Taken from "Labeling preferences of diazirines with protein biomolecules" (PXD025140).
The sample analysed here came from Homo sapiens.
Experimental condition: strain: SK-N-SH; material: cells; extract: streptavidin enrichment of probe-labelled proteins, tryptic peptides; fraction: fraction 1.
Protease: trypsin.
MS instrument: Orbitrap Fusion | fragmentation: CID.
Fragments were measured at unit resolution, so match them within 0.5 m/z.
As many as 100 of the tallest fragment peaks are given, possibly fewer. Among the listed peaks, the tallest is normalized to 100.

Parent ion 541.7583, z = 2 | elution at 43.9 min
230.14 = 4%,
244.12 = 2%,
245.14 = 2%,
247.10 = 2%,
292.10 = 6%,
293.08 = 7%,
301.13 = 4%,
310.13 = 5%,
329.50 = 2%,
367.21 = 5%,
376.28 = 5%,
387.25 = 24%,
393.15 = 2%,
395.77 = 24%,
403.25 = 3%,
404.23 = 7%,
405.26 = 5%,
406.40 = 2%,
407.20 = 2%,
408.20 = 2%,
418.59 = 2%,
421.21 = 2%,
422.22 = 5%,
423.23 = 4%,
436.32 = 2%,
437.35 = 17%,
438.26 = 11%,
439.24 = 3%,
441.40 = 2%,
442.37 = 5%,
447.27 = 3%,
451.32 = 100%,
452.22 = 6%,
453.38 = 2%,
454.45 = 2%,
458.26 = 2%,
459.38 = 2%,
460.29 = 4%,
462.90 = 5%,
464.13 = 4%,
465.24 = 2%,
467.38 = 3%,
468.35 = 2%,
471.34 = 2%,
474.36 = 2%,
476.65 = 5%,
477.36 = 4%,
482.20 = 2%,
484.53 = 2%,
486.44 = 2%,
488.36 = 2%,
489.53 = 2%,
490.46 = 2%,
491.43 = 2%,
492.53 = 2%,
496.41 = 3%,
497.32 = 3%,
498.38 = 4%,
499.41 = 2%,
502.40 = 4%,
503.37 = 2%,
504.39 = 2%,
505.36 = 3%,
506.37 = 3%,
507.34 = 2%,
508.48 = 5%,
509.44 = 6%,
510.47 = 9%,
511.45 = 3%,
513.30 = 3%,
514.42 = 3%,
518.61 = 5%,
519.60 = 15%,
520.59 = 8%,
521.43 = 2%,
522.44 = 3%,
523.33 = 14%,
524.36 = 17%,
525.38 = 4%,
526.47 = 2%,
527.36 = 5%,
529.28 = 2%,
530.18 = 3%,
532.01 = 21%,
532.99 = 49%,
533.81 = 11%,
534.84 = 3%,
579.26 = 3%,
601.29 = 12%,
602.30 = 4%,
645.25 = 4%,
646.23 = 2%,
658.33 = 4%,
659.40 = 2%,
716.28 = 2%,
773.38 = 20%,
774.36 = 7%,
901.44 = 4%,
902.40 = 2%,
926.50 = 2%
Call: [TMT6plex]-HAYGDQY, 98%
Modifications: a TMT 6/10/11-plex tag on the N-terminus
Elemental formula: C46[13C]4H68N11[15N]O15
Mass error: -1.0 ppm
Bond coverage: 6 of 6
Source protein: Isocitrate dehydrogenase [NADP] cytoplasmic (IDH1, O75874)
Location: 133-139
Annotation: 310.13 = y2; 482.20 = y4; 645.25 = y5; 367.21 = b1; 601.29 = b3; 658.33 = b4; 773.38 = b5; 387.25 = b5^2+; 901.44 = b6; 451.32 = b6^2+; 532.99 = precursor-H2O^2+; 602.30 = b3 isotope; 646.23 = y5 isotope; 659.40 = b4 isotope; 774.36 = b5 isotope; 902.40 = b6 isotope